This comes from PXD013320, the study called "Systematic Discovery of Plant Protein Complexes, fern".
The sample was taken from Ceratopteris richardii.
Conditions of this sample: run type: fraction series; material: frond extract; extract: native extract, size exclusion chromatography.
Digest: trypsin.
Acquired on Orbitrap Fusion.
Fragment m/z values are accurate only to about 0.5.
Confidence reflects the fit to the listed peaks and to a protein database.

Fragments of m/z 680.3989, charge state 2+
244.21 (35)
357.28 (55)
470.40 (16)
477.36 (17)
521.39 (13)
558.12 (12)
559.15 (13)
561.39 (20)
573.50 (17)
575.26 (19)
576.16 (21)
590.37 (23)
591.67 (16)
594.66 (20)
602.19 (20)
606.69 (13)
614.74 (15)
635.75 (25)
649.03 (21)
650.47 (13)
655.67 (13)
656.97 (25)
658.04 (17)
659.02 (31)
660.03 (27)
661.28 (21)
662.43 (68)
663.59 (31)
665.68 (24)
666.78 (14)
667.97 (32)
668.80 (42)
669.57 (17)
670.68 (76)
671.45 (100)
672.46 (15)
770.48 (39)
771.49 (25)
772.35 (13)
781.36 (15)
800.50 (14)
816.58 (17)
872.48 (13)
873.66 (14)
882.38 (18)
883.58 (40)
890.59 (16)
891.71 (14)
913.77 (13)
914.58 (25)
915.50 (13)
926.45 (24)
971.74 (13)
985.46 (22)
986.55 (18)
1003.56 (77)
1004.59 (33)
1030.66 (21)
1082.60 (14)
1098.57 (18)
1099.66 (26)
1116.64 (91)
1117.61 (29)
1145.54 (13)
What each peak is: 244.21 y2 +PK | 357.28 y3 +L | 470.40 y4 +I | 770.48 y7 +TQA | 883.58 y8 +I | 1030.66 y9 +F | 477.36 b4 | 590.37 b5 +I | 890.59 b8 +TQA | 1003.56 b9 +I | 1116.64 b10 +L | 872.48 b8-H2O | 985.46 b9-H2O | 1098.57 b10-H2O | 1099.66 b10-NH3 | 671.45 precursor-H2O(2+) | 771.49 y7 isotope | 1004.59 b9 isotope | 1117.61 b10 isotope
Putative IDs:
1) LSEFITQAILPK (0.99)
Modified residues: none; Molecular formula: C64H106N14O18; Mass error: +1.7 ppm; Backbone bonds with an ion: 6 of 11; Protein's organism: Ceratopteris richardii; Residues the ladder does not order: L1-E3, T6-A8, P11-K12